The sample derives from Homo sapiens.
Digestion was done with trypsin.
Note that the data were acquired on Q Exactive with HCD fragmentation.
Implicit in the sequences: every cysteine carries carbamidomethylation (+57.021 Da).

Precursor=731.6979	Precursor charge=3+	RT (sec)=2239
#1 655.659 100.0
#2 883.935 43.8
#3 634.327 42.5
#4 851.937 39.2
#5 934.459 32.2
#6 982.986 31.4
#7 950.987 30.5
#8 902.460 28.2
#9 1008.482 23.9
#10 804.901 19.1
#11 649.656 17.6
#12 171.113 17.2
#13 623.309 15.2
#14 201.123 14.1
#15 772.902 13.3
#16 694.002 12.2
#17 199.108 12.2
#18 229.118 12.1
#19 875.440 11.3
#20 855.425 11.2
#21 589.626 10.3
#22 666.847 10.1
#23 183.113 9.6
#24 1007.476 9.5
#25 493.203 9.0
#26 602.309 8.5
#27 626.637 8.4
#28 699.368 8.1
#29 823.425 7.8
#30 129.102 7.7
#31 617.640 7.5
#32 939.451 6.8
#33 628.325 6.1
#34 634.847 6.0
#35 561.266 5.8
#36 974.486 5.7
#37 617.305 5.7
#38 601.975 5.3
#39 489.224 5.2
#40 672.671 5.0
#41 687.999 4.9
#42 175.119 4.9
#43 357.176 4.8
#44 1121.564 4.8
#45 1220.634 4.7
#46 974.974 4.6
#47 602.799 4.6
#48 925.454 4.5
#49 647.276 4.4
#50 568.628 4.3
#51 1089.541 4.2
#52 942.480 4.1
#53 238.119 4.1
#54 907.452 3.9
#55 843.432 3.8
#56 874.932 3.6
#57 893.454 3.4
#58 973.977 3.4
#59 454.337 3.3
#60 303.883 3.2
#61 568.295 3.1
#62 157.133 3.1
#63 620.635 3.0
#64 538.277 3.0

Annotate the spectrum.
y1 175.119; y4 489.224; y5 602.309; y9^2 538.277; y10^2 602.799; y11^2 666.847; y13^2 804.901; y14^2 855.425; y15^2 883.935; y16^2 934.459; y16^3 623.309; y17^2 982.986; y17^3 655.659; y18^3 694.002; b2 229.118; y11-64^2 634.847; y13-64^2 772.902; y14-64^2 823.425; y15-64^2 851.937; y15-18^2 874.932; y16-64^2 902.460; y16-18^2 925.454; y17-64^2 950.987; y17-18^2 973.977; a2 201.123; PTGT internal 357.176; y17-18^2+i 974.486

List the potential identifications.
LDPTGTFEKEM[Oxidation]IGRIPCGR
Estimated probability: 0.99